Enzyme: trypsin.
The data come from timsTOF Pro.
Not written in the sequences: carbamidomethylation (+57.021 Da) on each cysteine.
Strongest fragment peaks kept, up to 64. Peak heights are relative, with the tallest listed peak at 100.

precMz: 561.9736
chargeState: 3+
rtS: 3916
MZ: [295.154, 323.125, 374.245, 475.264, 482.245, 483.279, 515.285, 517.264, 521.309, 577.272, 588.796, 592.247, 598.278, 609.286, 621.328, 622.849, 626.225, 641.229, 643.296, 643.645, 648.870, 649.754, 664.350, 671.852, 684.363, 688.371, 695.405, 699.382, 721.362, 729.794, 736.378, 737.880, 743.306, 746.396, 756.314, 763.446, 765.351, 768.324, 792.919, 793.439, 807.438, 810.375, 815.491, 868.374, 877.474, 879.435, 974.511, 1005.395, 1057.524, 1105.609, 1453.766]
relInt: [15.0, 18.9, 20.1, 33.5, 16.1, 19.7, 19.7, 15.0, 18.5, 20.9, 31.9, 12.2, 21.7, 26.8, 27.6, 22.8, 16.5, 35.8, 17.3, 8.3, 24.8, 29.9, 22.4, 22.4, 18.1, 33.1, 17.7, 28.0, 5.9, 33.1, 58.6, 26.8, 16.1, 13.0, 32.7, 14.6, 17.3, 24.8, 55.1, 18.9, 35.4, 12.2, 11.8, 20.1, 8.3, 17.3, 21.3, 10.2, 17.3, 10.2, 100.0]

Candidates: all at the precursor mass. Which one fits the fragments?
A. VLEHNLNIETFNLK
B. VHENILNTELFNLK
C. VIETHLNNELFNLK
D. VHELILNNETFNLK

VIETHLNNELFNLK, labeled C. Match counts for b and y ions: 5 for A, 4 for B, 9 for C and 3 for D.

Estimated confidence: 99%
Matched peaks:
mz,ion
1453.766,y12-H2O
736.378,y12 2+
792.919,y13 2+
807.438,b7
621.328,y10 2+
671.852,y11 2+
974.511,y8-NH3
374.245,y3
521.309,y4
763.446,y6
746.396,y6-NH3
877.474,y7